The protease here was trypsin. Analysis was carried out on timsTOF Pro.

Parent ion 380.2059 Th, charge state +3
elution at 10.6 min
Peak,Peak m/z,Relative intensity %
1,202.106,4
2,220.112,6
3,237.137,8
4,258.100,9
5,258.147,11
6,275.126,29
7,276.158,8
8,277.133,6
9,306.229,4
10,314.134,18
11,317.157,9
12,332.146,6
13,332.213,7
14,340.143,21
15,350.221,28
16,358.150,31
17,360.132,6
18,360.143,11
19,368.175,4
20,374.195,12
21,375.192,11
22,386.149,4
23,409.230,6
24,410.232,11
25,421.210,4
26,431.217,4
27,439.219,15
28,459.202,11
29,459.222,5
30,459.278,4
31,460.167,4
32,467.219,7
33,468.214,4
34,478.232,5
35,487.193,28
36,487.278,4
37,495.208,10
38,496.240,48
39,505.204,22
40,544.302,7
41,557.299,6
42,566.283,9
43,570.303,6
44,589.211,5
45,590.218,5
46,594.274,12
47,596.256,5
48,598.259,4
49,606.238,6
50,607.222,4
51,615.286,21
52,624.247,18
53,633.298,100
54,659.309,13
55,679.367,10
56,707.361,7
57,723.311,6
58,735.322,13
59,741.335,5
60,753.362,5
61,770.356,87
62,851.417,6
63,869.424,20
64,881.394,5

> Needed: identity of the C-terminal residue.
K (lysine).

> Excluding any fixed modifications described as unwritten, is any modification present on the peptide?
None.

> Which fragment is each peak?
y2 276.16; y3 439.22; y3(2+) 220.11; y4 496.24; y5 633.30; y6 770.36; y7 869.42; y2-H2O 258.15; y3-H2O 421.21; y4-H2O 478.23; y5-H2O 615.29; y7-H2O 851.42; internal VH 237.14; internal HH 275.13; internal HHG 332.15; internal IVH 350.22; internal HGY 358.15; internal VHH 374.20; internal VHHG 431.22; internal HGYE 487.19; internal IVHH 487.28; internal HHGY 495.21

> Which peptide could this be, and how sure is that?
GVIVHHGYEK 99%

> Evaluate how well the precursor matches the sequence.
Theory gives m/z 380.2050; the error is then +2.4 ppm.

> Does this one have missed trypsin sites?
None present.

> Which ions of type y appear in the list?
y2, y3, y4, y5, y6 and y7.

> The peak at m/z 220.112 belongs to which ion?
m/z 220.112 is due to y3(2+), that is, the last 3 residues (YEK), charge 2+.